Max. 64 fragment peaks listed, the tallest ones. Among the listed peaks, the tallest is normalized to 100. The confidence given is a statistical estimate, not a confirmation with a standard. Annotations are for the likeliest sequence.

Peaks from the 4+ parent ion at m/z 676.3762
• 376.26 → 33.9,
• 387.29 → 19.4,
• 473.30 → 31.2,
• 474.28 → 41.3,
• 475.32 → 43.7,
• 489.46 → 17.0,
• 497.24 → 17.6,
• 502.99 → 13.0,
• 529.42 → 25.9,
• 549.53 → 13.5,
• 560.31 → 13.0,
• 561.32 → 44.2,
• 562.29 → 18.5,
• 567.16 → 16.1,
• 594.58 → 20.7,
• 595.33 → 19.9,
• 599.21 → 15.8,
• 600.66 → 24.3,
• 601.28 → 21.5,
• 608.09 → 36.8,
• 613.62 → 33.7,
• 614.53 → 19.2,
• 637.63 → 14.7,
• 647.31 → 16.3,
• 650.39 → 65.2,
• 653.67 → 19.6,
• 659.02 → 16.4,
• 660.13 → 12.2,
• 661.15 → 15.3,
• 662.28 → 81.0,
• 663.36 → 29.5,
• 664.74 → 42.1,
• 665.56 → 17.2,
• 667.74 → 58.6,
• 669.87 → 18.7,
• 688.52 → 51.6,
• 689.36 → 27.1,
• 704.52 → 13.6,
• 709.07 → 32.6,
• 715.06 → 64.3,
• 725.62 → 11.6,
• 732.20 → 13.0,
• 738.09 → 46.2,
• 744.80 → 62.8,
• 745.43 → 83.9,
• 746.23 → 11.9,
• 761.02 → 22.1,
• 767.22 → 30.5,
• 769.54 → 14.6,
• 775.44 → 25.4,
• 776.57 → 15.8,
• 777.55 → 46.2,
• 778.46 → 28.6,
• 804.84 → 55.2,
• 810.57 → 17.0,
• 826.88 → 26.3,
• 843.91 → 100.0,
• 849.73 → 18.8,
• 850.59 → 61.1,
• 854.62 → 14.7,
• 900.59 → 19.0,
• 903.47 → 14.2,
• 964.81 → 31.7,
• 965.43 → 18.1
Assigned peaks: 662.28: y6+ | 744.80: b11++ | 688.52: b10++ | 561.32: y5+ | 664.74: y12++ | 474.28: y4+ | 608.09: y11++ | 964.81: b15++ | 663.36: y6+ iso1 | 775.44: y7+ | 387.29: y3+ | 900.59: b14++ | 562.29: y5+ iso1 | 489.46: b6++ | 776.57: y7+ iso1 | 903.47: y8+ | 502.99: y9++
Sequence: [+229.1629]-HHSVTWPATELPITQLTSSIVR [very strong, 99%]
Mods: a TMT 6/10/11-plex tag on the N-terminus; Molecular formula: C119[13C]4H197N32[15N]O35; Calculated monoisotopic mass: 2701.4754 Da; Precursor mass error: +0.1 ppm; Bonds covered: 10 of 21; Source protein: FAD-dependent oxidoreductase domain-containing protein 2 (FOXRED2, Q8IWF2); Observed mass: 2701.476 Da

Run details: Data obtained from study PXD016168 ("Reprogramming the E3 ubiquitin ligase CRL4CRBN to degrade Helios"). The origin of the sample is Homo sapiens. Conditions of this sample: run type: fraction series; strain: Jurkat; material: cells; health: T-cell acute lymphoblastic leukemia cell line; time: 4 hours; tmt channels: vehicle (DMSO) x3, ALV1 1 µM, ALV2 1 µM; fraction: 5. The protein sample was treated with trypsin for digestion. Instrument: Orbitrap Fusion Lumos, CID. Low-resolution MS/MS; allow 0.5 m/z on fragment masses.